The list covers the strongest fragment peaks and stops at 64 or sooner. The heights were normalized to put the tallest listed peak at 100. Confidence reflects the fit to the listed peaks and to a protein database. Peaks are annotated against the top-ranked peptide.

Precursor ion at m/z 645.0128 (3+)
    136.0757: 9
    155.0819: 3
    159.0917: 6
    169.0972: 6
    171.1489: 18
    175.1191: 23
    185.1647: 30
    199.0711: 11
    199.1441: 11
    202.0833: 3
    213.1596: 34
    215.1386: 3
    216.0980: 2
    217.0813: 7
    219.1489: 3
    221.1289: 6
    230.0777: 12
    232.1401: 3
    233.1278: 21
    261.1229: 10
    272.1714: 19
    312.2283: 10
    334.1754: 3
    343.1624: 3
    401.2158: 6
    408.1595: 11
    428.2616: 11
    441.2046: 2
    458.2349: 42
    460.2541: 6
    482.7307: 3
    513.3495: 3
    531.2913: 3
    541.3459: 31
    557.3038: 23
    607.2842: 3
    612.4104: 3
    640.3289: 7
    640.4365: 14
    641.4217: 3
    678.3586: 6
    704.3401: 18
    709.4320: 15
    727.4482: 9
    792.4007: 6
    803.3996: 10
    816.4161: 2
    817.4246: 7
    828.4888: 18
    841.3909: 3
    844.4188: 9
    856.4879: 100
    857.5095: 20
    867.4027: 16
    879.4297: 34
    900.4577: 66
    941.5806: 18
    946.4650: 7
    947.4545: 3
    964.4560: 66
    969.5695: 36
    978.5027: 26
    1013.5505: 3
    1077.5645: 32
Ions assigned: 175.1191 is y1 +R | 401.2158 is y3 +PE | 458.2349 is y4 +G | 557.3038 is y5 +V | 704.3401 is y6 +M(+15.99) | 867.4027 is y7 +Y | 964.4560 is y8 +P | 482.7307 is y8++ | 428.2616 is b4 | 541.3459 is b5 +I | 727.4482 is b7 +VS | 856.4879 is b8 +E | 969.5695 is b9 +L | 441.2046 is y4-NH3 | 803.3996 is y7-CH4SO | 900.4577 is y8-CH4SO | 709.4320 is b7-H2O | 513.3495 is a5 | 828.4888 is a8 | 941.5806 is a9 | 155.0819 is GP internal | 185.1647 is IV-CO internal | 199.0711 is SE-H2O internal | 213.1596 is IV internal | 217.0813 is SE internal | 233.1278 is PY-CO internal | 261.1229 is PY internal | 408.1595 is PYM(+15.99) internal | 136.0757 is imm(Y)
Putative peptide: RTGIIVSELPYM(+15.99)VGPER, probability 0.99
Mods: oxidation on M12
Chemical formula: C85H141N23O26S
Calculated mass: 1932.0139 Da
Mass error: +1.4 ppm
Neutral mass: 1932.017 Da
Order not shown by the fragments: R1-I4, V6-S7, P15-E16

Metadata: The material is from Microbacterium sp. Recorded for this sample: strain: HG3. Digested with trypsin. Instrument: Q Exactive HF.